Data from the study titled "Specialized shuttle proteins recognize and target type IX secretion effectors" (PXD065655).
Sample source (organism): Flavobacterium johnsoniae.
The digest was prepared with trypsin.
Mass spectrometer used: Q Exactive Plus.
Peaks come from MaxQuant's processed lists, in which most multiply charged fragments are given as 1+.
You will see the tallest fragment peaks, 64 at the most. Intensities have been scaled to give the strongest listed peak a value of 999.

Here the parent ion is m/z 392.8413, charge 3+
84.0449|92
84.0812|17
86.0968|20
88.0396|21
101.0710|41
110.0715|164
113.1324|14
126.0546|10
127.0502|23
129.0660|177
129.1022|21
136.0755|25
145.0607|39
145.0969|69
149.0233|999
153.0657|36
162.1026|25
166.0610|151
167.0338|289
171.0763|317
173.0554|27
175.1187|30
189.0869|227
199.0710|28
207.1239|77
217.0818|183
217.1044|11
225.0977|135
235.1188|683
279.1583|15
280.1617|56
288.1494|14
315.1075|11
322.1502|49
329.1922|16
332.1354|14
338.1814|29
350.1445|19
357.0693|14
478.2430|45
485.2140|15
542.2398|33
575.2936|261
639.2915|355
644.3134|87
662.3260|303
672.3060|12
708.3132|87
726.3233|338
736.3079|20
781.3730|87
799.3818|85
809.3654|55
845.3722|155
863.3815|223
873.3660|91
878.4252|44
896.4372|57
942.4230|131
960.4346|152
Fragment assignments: 88.0396 (imm(D)), 110.0715 (imm(H)), 136.0755 (imm(Y)), 175.1187 (y(1)), 189.0869 (a(2)), 199.0710 (b(2)-H2O), 217.0818 (b(2)), 322.1502 (PHS internal), 338.1814 (y(2)), 350.1445 (DPH internal), 478.2430 (y(4)-CH4SO), 485.2140 (y(3)), 542.2398 (y(4)), 575.2936 (y(5)-CH4SO), 639.2915 (y(5)), 662.3260 (y(6)-CH4SO), 708.3132 (y(6)-H2O), 726.3233 (y(6)), 799.3818 (y(7)-CH4SO), 845.3722 (y(7)-H2O), 863.3815 (y(7)), 896.4372 (y(8)-CH4SO), 942.4230 (y(8)-H2O), 960.4346 (y(8))
Peptide: TDPHSPGM(ox)YR
Conf.: 99%
Modified residues: oxidation on M8
Bond coverage: 8 of 9